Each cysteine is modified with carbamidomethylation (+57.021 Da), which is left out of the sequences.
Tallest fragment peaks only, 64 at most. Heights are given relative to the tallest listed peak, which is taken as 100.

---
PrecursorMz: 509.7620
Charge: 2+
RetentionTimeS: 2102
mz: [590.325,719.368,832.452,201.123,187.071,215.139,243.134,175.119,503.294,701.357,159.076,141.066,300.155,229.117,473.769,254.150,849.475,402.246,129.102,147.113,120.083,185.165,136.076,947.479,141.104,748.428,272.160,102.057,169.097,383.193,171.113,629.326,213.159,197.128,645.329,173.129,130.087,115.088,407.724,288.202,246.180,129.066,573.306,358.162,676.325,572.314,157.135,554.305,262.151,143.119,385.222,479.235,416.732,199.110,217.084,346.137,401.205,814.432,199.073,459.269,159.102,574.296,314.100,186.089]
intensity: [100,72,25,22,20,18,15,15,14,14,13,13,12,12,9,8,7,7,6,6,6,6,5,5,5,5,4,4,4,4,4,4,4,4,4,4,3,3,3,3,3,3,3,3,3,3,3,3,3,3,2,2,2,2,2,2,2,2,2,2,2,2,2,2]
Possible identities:
* ADLESTNLR (confidence 99%)
Elemental formula: C41H71N13O17; Monoisotopic mass: 1017.5091 Da; Error: +0.4 ppm; Intensity explained: 70%; Precursor neutral mass: 1017.509 Da; Order not shown by the fragments: none
Fragment annotation: 159.076 a2; 175.119 y1; 187.071 b2; 201.123 int. DL-CO; 215.139 int. LE-CO; 229.117 int. DL; 243.134 int. LE; 272.160 a3; 288.202 y2; 300.155 b3; 358.162 int. DLE; 385.222 y3-NH3; 402.246 y3; 407.724 y7-H2O++; 416.732 y7++; 503.294 y4; 572.314 y5-H2O; 590.325 y5; 701.357 y6-H2O; 719.368 y6; 832.452 y7; 947.479 y8

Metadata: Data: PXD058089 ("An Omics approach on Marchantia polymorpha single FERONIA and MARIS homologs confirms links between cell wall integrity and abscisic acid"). This sample is of Marchantia polymorpha origin. Sample details: run type: fraction series; material: thallus with rhizoids; pooled conditions: Tak-1, Tak-2, Mpfer-1, Mpmri-1; extract: strong cation exchange fractionation; fraction: SCX fraction 5. Proteolysis was carried out with trypsin. Spectra were recorded on Q Exactive Plus using HCD fragmentation.